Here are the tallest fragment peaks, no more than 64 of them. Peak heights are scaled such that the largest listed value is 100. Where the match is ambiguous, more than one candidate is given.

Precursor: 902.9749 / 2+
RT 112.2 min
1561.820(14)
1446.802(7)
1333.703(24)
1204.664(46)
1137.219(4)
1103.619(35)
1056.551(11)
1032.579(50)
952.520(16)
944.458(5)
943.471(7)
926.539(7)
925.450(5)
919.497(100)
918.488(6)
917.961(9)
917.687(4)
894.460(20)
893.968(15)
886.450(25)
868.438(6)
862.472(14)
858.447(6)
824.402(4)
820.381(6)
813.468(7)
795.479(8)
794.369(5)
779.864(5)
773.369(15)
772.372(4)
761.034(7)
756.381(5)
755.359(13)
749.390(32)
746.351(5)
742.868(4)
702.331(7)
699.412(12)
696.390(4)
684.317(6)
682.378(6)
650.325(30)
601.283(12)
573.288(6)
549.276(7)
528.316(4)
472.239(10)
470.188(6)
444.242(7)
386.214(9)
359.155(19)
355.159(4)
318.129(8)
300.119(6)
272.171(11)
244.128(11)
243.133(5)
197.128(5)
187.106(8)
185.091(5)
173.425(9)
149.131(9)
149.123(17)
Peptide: GK(cm)DLETALGIVTYNPR (0.75) or another sequence or form (0.25)
Matched peaks: {"272.171": "y(2)", "386.214": "y(3)", "549.276": "y(4)", "650.325": "y(5)", "749.390": "y(6)", "862.472": "y(7)", "919.497": "y(8)", "1032.579": "y(9)", "1103.619": "y(10)", "1204.664": "y(11)", "1333.703": "y(12)", "1446.802": "y(13)", "1561.820": "y(14)", "244.128": "b(2)", "359.155": "b(3)", "472.239": "b(4)", "601.283": "b(5)", "702.331": "b(6)", "773.369": "b(7)", "886.450": "b(8)", "943.471": "b(9)", "1056.551": "b(10)", "684.317": "b(6)-H2O", "755.359": "b(7)-H2O", "868.438": "b(8)-H2O", "925.450": "b(9)-H2O", "444.242": "a(4)", "573.288": "a(5)", "893.968": "precursor-H2O^2+", "894.460": "precursor-NH3^2+", "243.133": "int(LE)"}

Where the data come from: Proteolytic enzyme: trypsin. The mass spectrometer was Orbitrap Fusion.